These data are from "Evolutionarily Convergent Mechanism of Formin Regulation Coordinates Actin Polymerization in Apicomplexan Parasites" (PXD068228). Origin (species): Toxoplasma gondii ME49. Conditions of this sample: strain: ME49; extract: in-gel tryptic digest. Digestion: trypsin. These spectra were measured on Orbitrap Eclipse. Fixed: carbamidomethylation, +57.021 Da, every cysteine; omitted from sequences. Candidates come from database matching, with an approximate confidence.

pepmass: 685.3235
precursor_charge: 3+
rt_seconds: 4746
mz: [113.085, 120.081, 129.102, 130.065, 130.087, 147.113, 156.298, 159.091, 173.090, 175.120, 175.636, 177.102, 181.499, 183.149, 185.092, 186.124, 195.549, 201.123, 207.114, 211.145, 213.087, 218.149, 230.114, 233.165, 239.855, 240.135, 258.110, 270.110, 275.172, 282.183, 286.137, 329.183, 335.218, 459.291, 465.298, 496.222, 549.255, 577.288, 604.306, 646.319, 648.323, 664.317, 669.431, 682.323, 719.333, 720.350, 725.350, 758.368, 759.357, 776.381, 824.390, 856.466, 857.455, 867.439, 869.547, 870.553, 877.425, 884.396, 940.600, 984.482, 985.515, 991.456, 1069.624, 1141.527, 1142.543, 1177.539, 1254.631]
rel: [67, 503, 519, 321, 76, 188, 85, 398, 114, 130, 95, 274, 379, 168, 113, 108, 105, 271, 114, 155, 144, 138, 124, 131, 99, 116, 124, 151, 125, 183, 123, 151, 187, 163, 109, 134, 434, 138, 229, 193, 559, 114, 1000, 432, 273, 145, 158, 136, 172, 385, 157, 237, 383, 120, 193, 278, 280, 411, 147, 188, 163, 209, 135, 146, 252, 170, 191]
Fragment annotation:
imm F	120.081
y1-H2O	129.102
y1-NH3	130.087
y1	147.113
imm W	159.091
b2	186.124
y2-NH3	201.123
y2	218.149
y3-H2O	329.183
int. PPDW	496.222
y5	549.255
y6	648.323
b6-H2O	664.317
b6	682.323
y7-H2O	758.368
y7-NH3	759.357
y7	776.381
y8	877.425
b9	991.456
b10	1177.539
Matches:
1. GKFSFDPPDWTQVSDEAK (very high, 99%)
Elemental formula: C93H132N22O31 | Matched intensity: 37% | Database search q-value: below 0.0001 | Neutral mass: 2052.949 Da | Order not fixed by the main ion series: G1-K2, F3-D6, P7-D9, S14-E16
Likely co-fragmented peptide: GFEKPSPIQEASIPIALAGK [z=3] - y3 275.172, y5 459.291, b6 646.319, y7 669.431, y9 869.547, y11 1069.624